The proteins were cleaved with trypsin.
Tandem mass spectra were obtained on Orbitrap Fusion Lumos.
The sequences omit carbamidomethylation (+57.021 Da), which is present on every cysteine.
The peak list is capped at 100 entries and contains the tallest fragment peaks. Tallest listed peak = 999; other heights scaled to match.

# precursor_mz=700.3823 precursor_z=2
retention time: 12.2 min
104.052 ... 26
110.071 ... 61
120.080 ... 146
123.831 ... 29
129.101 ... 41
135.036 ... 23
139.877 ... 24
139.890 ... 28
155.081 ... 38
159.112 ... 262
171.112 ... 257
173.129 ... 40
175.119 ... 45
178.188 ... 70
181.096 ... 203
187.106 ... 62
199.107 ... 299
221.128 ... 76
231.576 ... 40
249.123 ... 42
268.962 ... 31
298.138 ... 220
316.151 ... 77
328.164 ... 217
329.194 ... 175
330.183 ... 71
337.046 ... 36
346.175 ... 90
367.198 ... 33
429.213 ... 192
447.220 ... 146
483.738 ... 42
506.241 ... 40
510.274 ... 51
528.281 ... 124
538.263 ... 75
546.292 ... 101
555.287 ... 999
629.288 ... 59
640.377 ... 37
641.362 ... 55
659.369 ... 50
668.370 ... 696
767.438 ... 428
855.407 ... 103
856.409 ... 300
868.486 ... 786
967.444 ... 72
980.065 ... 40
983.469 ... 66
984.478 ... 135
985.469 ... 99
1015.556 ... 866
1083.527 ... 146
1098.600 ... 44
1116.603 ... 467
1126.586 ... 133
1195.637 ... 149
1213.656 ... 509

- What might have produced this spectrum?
  * SVPTFTVIPEGPR (0.99)

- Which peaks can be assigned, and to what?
  175.119 y1
329.194 y3
555.287 y5
668.370 y6
767.438 y7
868.486 y8
1015.556 y9
1116.603 y10
1213.656 y11
187.106 b2
538.263 y5-NH3
1098.600 y10-H2O
1195.637 y11-H2O
367.198 b4-H2O
159.112 a2
155.081 int GP
171.112 int PT-CO
181.096 int PT-H2O
199.107 int PT
221.128 int TF-CO
249.123 int TF
328.164 int PTF-H2O
346.175 int PTF
447.220 int PTFT
546.292 int PTFTV
120.080 imm(F)

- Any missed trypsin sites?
  None present.

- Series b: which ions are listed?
  b2.

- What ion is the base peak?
  m/z 555.287: y5, the last 5 residues (PEGPR), charge 1+.

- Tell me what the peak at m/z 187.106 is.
  That's b2 at m/z 187.106, in other words the first 2 residues (SV), charge 1+.